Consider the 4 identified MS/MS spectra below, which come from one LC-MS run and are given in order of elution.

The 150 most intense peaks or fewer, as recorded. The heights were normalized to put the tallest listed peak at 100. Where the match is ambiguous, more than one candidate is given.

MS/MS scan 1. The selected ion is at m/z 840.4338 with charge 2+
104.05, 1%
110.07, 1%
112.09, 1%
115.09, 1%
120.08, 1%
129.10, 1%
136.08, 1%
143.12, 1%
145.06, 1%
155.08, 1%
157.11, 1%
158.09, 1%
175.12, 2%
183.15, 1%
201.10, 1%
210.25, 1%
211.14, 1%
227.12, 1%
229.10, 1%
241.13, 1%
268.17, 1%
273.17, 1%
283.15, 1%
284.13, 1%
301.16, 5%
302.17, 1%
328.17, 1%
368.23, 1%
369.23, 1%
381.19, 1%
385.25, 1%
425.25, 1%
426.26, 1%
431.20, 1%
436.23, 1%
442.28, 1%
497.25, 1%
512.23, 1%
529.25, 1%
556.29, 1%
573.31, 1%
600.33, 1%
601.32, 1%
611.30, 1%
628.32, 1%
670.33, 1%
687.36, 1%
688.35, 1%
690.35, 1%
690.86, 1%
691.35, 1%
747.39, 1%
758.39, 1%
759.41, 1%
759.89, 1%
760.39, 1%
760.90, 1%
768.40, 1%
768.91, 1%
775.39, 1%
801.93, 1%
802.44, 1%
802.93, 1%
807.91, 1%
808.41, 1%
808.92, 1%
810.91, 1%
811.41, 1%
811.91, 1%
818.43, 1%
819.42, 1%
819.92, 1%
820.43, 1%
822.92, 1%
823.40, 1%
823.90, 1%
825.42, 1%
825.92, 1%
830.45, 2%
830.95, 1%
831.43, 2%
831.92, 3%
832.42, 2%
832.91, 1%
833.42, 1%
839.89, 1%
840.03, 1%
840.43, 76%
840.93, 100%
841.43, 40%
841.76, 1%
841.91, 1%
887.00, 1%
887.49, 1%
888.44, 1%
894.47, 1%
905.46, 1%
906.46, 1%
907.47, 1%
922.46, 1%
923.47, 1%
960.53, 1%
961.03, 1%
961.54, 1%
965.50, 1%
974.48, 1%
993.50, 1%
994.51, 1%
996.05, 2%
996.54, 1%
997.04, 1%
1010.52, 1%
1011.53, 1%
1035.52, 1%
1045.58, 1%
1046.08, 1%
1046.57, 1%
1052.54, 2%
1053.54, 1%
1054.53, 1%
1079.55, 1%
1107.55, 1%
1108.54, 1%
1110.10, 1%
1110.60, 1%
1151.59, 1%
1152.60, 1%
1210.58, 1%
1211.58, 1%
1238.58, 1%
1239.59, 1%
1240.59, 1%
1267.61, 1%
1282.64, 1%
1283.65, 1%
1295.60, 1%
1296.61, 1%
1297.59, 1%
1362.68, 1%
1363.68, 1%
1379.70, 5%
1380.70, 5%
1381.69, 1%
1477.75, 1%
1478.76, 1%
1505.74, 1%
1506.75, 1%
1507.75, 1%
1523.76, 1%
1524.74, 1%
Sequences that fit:
  GSRPMVFFANMGPLR (very high, 99%)
Residues the ladder does not order: G1-S2, P13-L14
Matched peaks: 840.93 = precursor(2+) M+1 | 840.43 = precursor(2+) | 841.43 = precursor(2+) M+2 | 301.16 = b3 | 1379.70 = y12 | 1380.70 = y12 M+1 | 831.92 = precursor-NH3(2+) | 175.12 = y1 | 1052.54 = y9 | 832.42 = precursor-NH3(2+) M+1 | 831.43 = precursor-H2O(2+) | 1381.69 = y12 M+2 | 1053.54 = y9 M+1 | 905.46 = y8 | 1295.60 = b12 | 368.23 = y3-NH3 | 425.25 = y4-NH3 | 1151.59 = y10 | 1296.61 = b12 M+1 | 758.39 = y7 | 1107.55 = b10 | 112.09 = immonium R-NH3 | 273.17 = a3 | 1152.60 = y10 M+1 | 690.35 = y12(2+) | 302.17 = b3 M+1 | 690.86 = y12(2+) M+1 | 906.46 = y8 M+1 | 442.28 = y4 | 1238.58 = b11 | 1210.58 = a11 | 760.39 = y13-NH3(2+) M+1 | 1239.59 = b11 M+1 | 284.13 = b3-NH3 | 229.10 = int PM | 1477.75 = a14 | 328.17 = int PMV | 611.30 = b6-NH3 | 759.89 = y13-NH3(2+) | 1506.75 = b14 M+1 | 1505.74 = b14 | 687.36 = y6 | 922.46 = b8 | 670.33 = y6-NH3 | 775.39 = b7 | 993.50 = b9 | 1478.76 = a14 M+1 | 628.32 = b6 | 104.05 = immonium M | 1211.58 = a11 M+1 | 512.23 = b5-NH3 | 120.08 = immonium F | 556.29 = y5-NH3 | 1282.64 = y11 | 600.33 = a6 | 385.25 = y3 | 157.11 = y1-H2O | 201.10 = int PM-CO | 768.91 = y13(2+) M+1 | 923.47 = b8 M+1 | 1283.65 = y11 M+1 | 768.40 = y13(2+) | 211.14 = int PL | 381.19 = b4-NH3 | 155.08 = int GP | 183.15 = int PL-CO | 691.35 = y12(2+) M+2 | 1363.68 = y12-NH3 M+1 | 760.90 = y13-NH3(2+) M+2 | 529.25 = b5 | 1240.59 = b11 M+2 | 369.23 = y3-NH3 M+1 | 1079.55 = a10 | 145.06 = b2 | 426.26 = y4-NH3 M+1 | 158.09 = y1-NH3 | 1362.68 = y12-NH3 | 268.17 = int GPL | 1507.75 = b14 M+2 | 497.25 = b9(2+) | 688.35 = y6 M+1 | 894.47 = a8 | 888.44 = y8-NH3 | 283.15 = b3-H2O | 907.47 = y8 M+2 | 1035.52 = y9-NH3 | 1267.61 = a12

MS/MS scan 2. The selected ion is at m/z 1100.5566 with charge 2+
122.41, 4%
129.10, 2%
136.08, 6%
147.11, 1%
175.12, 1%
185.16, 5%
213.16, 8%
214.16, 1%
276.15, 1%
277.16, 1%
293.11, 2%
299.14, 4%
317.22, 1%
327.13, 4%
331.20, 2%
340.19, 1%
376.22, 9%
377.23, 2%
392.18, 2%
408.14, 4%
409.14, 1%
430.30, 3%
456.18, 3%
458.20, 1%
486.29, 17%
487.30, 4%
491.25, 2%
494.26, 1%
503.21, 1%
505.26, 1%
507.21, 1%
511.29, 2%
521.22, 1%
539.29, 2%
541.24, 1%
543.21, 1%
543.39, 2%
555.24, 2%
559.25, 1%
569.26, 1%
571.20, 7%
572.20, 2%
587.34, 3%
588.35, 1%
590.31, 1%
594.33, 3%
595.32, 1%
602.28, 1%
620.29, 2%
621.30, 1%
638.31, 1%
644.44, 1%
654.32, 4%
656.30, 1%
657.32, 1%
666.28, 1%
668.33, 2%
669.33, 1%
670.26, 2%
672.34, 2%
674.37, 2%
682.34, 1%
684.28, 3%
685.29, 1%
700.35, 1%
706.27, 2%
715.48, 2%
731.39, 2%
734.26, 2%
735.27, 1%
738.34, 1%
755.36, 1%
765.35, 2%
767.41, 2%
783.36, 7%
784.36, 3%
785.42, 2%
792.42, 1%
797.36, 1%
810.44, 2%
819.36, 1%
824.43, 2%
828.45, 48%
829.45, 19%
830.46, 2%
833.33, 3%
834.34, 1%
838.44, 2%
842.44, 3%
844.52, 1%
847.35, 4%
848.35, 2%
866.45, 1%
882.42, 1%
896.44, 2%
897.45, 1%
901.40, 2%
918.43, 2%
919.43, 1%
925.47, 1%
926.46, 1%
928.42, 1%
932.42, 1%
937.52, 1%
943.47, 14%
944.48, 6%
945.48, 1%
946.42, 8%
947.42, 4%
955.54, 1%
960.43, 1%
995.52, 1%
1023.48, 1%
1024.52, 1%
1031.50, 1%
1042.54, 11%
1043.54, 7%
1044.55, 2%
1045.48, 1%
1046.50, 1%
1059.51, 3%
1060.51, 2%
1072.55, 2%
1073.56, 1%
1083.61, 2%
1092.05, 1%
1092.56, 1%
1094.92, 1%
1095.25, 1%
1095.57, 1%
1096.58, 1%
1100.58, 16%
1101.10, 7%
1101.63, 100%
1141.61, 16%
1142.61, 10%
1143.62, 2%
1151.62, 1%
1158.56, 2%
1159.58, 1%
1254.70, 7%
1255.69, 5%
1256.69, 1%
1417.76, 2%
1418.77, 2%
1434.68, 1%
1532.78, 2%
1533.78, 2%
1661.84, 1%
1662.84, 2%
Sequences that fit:
  VIYYEDYIVVDPGSTPLEK (very high, 99%)
Residues the ladder does not order: V1-I2, P16-L17
Matched peaks: 828.45 = y8 | 829.45 = y8 M+1 | 486.29 = y4 | 1141.61 = y11 | 943.47 = y9 | 1042.54 = y10 | 1142.61 = y11 M+1 | 376.22 = b3 | 946.42 = b7 | 213.16 = b2 | 571.20 = int YYED | 783.36 = b6 | 1254.70 = y12 | 1043.54 = y10 M+1 | 944.48 = y9 M+1 | 136.08 = immonium Y | 1255.69 = y12 M+1 | 185.16 = a2 | 947.42 = b7 M+1 | 299.14 = int YY-CO | 408.14 = int YED | 327.13 = int YY | 487.30 = y4 M+1 | 1059.51 = b8 | 456.18 = int YYE | 587.34 = y5 | 784.36 = b6 M+1 | 1532.78 = y14 | 830.46 = y8 M+2 | 668.33 = b5 | 392.18 = int DYI | 1417.76 = y13 | 491.25 = int DYIV | 1060.51 = b8 M+1 | 810.44 = y8-H2O | 1533.78 = y14 M+1 | 129.10 = y1-H2O | 539.29 = b4 | 572.20 = int YYED M+1 | 1418.77 = y13 M+1 | 1143.62 = y11 M+2 | 511.29 = a4 | 1662.84 = y15 M+1 | 293.11 = int YE | 1044.55 = y10 M+2 | 765.35 = b6-H2O | 377.23 = b3 M+1 | 674.37 = y6 | 731.39 = y7 | 276.15 = y2 | 340.19 = int PLE | 277.16 = int IY | 521.22 = int EDYI | 569.26 = int IYYE | 1661.84 = y15 | 925.47 = y9-H2O | 669.33 = b5 M+1 | 945.48 = y9 M+2 | 1031.50 = a8 | 409.14 = int YED M+1 | 1092.05 = precursor-NH3(2+) | 1256.69 = y12 M+2 | 928.42 = b7-H2O | 147.11 = y1 | 588.35 = y5 M+1 | 214.16 = b2 M+1 | 755.36 = a6

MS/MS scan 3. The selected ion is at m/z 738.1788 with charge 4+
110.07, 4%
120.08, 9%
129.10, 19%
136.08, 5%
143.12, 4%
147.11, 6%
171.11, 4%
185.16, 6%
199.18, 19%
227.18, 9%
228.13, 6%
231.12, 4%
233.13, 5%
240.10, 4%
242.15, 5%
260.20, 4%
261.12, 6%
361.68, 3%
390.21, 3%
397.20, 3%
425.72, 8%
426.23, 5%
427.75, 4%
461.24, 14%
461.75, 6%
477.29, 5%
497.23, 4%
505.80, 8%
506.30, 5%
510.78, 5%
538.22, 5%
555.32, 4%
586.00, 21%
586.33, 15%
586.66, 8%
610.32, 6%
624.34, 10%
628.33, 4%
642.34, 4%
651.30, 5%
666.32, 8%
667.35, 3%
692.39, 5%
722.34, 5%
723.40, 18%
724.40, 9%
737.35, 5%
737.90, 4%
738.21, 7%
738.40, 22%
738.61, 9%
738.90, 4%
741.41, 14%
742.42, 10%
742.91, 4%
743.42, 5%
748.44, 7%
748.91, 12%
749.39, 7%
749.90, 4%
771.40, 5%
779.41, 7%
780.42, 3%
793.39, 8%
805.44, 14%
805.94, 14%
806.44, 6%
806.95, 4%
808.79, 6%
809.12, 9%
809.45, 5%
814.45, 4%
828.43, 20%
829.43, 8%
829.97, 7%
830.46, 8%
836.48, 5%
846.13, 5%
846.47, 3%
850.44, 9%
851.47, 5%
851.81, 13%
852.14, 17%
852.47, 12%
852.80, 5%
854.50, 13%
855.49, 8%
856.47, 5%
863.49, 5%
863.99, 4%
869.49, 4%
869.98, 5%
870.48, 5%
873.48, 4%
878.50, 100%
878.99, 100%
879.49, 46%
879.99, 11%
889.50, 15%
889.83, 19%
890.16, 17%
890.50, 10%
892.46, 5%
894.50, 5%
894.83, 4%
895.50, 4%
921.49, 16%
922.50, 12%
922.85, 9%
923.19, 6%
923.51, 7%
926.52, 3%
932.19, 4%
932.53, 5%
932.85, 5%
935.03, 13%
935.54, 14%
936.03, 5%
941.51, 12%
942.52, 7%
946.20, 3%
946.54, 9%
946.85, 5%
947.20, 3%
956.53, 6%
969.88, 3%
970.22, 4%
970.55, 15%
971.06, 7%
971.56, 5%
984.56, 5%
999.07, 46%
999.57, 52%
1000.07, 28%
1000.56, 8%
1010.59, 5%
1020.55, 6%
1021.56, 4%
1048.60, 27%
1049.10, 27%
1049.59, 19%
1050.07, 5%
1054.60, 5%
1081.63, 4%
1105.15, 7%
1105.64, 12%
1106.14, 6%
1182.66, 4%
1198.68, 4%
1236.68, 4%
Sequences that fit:
  LIEQASVIVGALPYLQAYRDKTFLIK (very high, 99%)
Residues the ladder does not order: E3-A5, L15-L24
Matched peaks: 878.50 = y14(2+) | 878.99 = y14(2+) M+1 | 999.57 = y17(2+) M+1 | 999.07 = y17(2+) | 879.49 = y14(2+) M+2 | 1000.07 = y17(2+) M+2 | 1049.10 = y18(2+) M+1 | 1048.60 = y18(2+) | 586.00 = y14(3+) | 1049.59 = y18(2+) M+2 | 199.18 = a2 | 129.10 = y1-H2O | 723.40 = b7-H2O | 586.33 = y14(3+) M+1 | 970.55 = y16(2+) | 741.41 = b7 | 935.54 = y15(2+) M+1 | 935.03 = y15(2+) | 854.50 = b8 | 879.99 = y14(2+) M+3 | 624.34 = b6-H2O | 742.42 = b7 M+1 | 120.08 = immonium F | 724.40 = b7-H2O M+1 | 946.54 = y25(3+) M+1 | 227.18 = b2 | 1000.56 = y17(2+) M+3 | 586.66 = y14(3+) M+2 | 829.97 = y13(2+) | 1105.15 = y19(2+) | 748.44 = y12(2+) | 228.13 = int VGA | 147.11 = y1 | 261.12 = int PY | 233.13 = int PY-CO | 836.48 = b8-H2O | 936.03 = y15(2+) M+2 | 242.15 = int LQ | 1010.59 = b10 | 869.98 = y14-NH3(2+) | 136.08 = immonium Y | 870.48 = y14-NH3(2+) M+1 | 743.42 = b7 M+2 | 642.34 = b6 | 260.20 = y2 | 555.32 = b5 | 1081.63 = b11 | 869.49 = y14-H2O(2+) | 926.52 = y15-NH3(2+) | 946.20 = y25(3+)

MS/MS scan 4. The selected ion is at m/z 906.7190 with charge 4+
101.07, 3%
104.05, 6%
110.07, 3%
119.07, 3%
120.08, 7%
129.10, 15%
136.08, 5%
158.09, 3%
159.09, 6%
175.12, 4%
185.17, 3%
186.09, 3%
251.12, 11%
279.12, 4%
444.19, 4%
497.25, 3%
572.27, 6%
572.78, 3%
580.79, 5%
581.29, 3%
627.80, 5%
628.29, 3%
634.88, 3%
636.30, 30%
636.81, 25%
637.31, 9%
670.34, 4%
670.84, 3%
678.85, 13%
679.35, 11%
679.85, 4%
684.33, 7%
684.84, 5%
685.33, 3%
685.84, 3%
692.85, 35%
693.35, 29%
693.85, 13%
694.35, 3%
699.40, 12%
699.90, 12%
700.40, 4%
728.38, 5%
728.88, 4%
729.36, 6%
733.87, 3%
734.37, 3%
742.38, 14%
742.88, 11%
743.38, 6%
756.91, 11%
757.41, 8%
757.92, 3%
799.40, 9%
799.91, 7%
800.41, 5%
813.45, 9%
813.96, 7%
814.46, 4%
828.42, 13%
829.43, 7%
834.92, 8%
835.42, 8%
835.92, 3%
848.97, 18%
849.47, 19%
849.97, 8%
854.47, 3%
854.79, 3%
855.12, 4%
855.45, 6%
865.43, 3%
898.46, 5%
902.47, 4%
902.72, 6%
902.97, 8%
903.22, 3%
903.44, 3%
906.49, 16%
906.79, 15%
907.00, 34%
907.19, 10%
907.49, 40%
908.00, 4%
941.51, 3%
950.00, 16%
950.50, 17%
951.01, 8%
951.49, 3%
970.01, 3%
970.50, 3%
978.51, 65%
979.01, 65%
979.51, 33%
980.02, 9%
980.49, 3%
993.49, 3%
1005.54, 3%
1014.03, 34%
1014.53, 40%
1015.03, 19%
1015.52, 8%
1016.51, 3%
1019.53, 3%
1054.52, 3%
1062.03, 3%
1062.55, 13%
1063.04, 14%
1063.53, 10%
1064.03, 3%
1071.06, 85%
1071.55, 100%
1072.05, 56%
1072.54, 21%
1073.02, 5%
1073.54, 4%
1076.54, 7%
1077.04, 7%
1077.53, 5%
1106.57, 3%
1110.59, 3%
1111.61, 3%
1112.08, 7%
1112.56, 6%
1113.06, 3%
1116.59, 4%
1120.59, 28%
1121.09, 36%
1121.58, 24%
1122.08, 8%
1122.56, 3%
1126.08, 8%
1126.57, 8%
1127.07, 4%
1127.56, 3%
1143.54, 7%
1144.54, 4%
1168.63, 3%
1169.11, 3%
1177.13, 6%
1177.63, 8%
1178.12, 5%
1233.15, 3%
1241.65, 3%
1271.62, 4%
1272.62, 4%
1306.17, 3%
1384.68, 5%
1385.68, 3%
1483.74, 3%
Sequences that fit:
  MFKANHVWEQLVNAGSDAIDEIIAEASKPRQR (very high, 99%)
Residues the ladder does not order: M1-F2, K3-V7, W8-E9, S16-D17, I22-Q31
Matched peaks: 1071.55 = y20(2+) M+1 | 1071.06 = y20(2+) | 979.01 = y18(2+) M+1 | 978.51 = y18(2+) | 1072.05 = y20(2+) M+2 | 1014.53 = y19(2+) M+1 | 1121.09 = y21(2+) M+1 | 692.85 = b11(2+) | 1014.03 = y19(2+) | 979.51 = y18(2+) M+2 | 636.30 = b10(2+) | 693.35 = b11(2+) M+1 | 1120.59 = y21(2+) | 636.81 = b10(2+) M+1 | 1121.58 = y21(2+) M+2 | 849.47 = y15(2+) M+1 | 1015.03 = y19(2+) M+2 | 848.97 = y15(2+) | 950.50 = y17(2+) M+1 | 950.00 = y17(2+) | 742.38 = b12(2+) | 1063.04 = y20-NH3(2+) M+1 | 1062.55 = y20-NH3(2+) | 693.85 = b11(2+) M+2 | 828.42 = b7 | 699.40 = y12(2+) | 699.90 = y12(2+) M+1 | 742.88 = b12(2+) M+1 | 251.12 = a2 | 756.91 = y13(2+) | 980.02 = y18(2+) M+3 | 813.45 = y14(2+) | 637.31 = b10(2+) M+2 | 799.40 = b13(2+) | 1177.63 = y22(2+) M+1 | 835.42 = b14(2+) M+1 | 951.01 = y17(2+) M+2 | 834.92 = b14(2+) | 1122.08 = y21(2+) M+3 | 849.97 = y15(2+) M+2 | 757.41 = y13(2+) M+1 | 813.96 = y14(2+) M+1 | 829.43 = b7 M+1 | 120.08 = immonium F | 1112.08 = y21-NH3(2+) | 1143.54 = b9 | 684.33 = b11-NH3(2+) | 799.91 = b13(2+) M+1 | 1177.13 = y22(2+) | 572.27 = b9(2+) | 743.38 = b12(2+) M+2 | 104.05 = immonium M | 159.09 = immonium W | 800.41 = b13(2+) M+2 | 1178.12 = y22(2+) M+2 | 684.84 = b11-NH3(2+) M+1 | 1384.68 = b11 | 627.80 = b10-NH3(2+) | 1144.54 = b9 M+1 | 814.46 = y14(2+) M+2 | 700.40 = y12(2+) M+2 | 444.19 = int WEQ | 175.12 = y1 | 279.12 = b2 | 101.07 = immonium Q | 733.87 = b12-NH3(2+) | 694.35 = b11(2+) M+3 | 110.07 = immonium H | 970.01 = y18-NH3(2+) | 572.78 = b9(2+) M+1 | 1168.63 = y22-NH3(2+) | 734.37 = b12-NH3(2+) M+1 | 757.92 = y13(2+) M+2 | 158.09 = y1-NH3 | 186.09 = int AN | 685.33 = b11-NH3(2+) M+2 | 685.84 = b11-NH3(2+) M+3 | 1385.68 = b11 M+1 | 634.88 = y11(2+)

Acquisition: The specimen is from Akkermansia muciniphila ATCC BAA-835. The peptides come from proteins digested with trypsin. Fragmentation by HCD; spectra measured on Orbitrap Exploris 480.